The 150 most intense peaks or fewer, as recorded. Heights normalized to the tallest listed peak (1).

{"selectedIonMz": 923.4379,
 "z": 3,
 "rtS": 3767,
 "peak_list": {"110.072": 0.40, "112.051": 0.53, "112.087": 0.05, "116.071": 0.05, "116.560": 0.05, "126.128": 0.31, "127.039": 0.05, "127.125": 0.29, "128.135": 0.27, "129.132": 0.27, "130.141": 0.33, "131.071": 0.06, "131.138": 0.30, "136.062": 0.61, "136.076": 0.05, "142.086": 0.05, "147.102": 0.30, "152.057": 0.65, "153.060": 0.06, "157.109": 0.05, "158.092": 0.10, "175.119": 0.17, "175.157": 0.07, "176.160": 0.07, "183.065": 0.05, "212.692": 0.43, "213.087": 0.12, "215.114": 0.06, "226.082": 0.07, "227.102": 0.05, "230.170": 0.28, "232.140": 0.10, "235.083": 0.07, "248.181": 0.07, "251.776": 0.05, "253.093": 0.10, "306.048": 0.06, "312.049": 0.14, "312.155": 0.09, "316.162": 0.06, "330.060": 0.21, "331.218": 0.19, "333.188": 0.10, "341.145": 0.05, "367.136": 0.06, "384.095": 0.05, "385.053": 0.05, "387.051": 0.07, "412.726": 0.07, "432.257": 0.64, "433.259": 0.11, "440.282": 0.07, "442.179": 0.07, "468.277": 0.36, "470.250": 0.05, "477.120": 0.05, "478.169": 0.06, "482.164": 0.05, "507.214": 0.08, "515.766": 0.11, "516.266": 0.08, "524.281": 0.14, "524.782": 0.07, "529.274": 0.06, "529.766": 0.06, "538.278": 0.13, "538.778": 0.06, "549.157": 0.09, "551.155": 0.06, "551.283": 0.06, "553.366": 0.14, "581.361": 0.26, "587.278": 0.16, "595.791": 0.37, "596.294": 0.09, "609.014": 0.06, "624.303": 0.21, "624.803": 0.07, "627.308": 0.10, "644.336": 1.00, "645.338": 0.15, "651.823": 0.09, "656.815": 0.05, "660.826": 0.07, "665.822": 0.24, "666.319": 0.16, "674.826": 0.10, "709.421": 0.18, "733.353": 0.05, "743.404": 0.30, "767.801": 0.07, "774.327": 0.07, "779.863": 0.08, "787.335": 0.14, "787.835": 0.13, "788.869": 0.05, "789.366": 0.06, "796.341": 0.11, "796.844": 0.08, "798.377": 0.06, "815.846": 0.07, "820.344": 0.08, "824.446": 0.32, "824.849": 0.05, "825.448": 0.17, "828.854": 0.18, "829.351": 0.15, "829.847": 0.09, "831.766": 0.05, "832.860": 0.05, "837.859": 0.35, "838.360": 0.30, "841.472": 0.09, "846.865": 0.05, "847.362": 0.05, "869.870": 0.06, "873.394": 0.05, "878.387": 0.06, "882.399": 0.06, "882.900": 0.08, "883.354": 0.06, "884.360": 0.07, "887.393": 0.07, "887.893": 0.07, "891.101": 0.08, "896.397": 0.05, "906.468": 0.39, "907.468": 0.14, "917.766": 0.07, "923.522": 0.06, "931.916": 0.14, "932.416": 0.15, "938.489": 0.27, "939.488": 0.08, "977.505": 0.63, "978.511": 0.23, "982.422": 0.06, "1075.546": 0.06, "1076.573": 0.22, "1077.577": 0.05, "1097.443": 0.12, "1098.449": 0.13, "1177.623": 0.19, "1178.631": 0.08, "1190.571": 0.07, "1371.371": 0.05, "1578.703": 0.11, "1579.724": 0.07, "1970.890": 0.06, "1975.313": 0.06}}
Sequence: (tmt)-THIQDNHDGTY(ph)TVAYVPDVTGR (confidence 0.95)
Modified residues: a TMT 6/10/11-plex tag on the N-terminus and phosphorylation on Y11; Chemical formula: C114[13C]4H180N32[15N]O42P; Backbone bonds with an ion: 20 of 21; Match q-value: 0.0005; Organism: Homo sapiens; Observed mass: 2767.292 Da
Explained peaks: 110.072 is H immonium, 112.087 is R-NH3 immonium, 126.128 is reporter ion, 127.125 is reporter ion, 128.135 is reporter ion, 129.132 is reporter ion, 130.141 is reporter ion, 131.138 is reporter ion, 136.076 is Y immonium, 157.109 is y1-H2O, 158.092 is y1-NH3, 175.119 is y1, 213.087 is int(PD), 215.114 is y2-NH3, 230.170 is tag ion, 232.140 is y2, 253.093 is int(HD), 312.155 is int(VPD), 316.162 is y3-NH3, 331.218 is b1, 333.188 is y3, 367.136 is int(DNH), 412.726 is b5 2+, 432.257 is y4, 433.259 is y4 isotope, 440.282 is a2, 468.277 is b2, 482.164 is int(DNHD), 529.274 is y5-H2O, 529.766 is b7-NH3 2+, 538.278 is b7 2+, 538.778 is b7 2+ isotope, 553.366 is a3, 581.361 is b3, 587.278 is b8-NH3 2+, 595.791 is b8 2+, 596.294 is b8 2+ isotope, 624.303 is b9 2+, 624.803 is b9 2+ isotope, 627.308 is y6-NH3, 644.336 is y6, 645.338 is y6 isotope, 665.822 is b10-H2O 2+, 666.319 is b10-H2O 2+ isotope, 674.826 is b10 2+, 709.421 is b4, 743.404 is y7, 787.335 is b11-H2O 2+, 787.835 is b11-H2O 2+ isotope, 796.341 is b11 2+, 796.844 is b11 2+ isotope, 824.446 is b5, 825.448 is b5 isotope, 837.859 is b12-H2O 2+, 838.360 is b12-H2O 2+ isotope, 846.865 is b12 2+, 847.362 is b12 2+ isotope, 887.393 is b13-H2O 2+, 887.893 is b13-H2O 2+ isotope, 896.397 is b13 2+, 906.468 is y8, 907.468 is y8 isotope, 917.766 is precursor-NH3 3+, 931.916 is b14 2+, 932.416 is b14 2+ isotope, 938.489 is b6, 939.488 is b6 isotope, 977.505 is y9, 978.511 is y9 isotope, 1075.546 is b7, 1076.573 is y10, 1077.577 is y10 isotope, 1177.623 is y11, 1178.631 is y11 isotope, 1190.571 is b8

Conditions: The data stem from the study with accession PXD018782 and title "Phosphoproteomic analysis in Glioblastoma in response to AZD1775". Species of origin: Homo sapiens. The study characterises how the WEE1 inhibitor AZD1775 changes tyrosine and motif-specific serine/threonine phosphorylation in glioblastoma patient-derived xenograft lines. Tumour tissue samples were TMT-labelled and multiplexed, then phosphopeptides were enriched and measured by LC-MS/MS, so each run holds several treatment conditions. Proteins were proteolysed with trypsin. Fragmentation used: HCD.